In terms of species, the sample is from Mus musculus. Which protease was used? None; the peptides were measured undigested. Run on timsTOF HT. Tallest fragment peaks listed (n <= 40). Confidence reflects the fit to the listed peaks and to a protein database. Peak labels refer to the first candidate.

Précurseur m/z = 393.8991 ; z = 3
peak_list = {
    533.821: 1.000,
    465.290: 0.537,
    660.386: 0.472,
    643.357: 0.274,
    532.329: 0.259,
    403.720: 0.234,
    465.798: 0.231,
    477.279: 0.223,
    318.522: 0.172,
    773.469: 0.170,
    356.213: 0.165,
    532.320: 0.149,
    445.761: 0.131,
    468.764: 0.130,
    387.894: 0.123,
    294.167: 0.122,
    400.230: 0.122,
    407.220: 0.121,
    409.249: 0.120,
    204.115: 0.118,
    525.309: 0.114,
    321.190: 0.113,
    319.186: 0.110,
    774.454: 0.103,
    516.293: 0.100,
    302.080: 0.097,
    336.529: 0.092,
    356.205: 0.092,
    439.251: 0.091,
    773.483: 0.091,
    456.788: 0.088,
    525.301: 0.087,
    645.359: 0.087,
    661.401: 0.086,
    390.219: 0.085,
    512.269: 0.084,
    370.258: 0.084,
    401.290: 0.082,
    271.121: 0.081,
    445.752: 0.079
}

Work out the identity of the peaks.
* 401.290 = y3 +RLL
* 532.329 = y4 +M
* 660.386 = y5 +Q
* 773.469 = y6 +L
* 465.290 = y7++ +R
* 533.821 = y8++ +H
* 356.213 = y8+++
* 407.220 = b3 +(+42.01)-AHR
* 643.357 = y5-NH3
* 525.309 = y8-NH3++
* 387.894 = precursor-H2O+++
* 294.167 = int. HR

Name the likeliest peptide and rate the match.
(+42.01)-AHRLQMRLL 0.99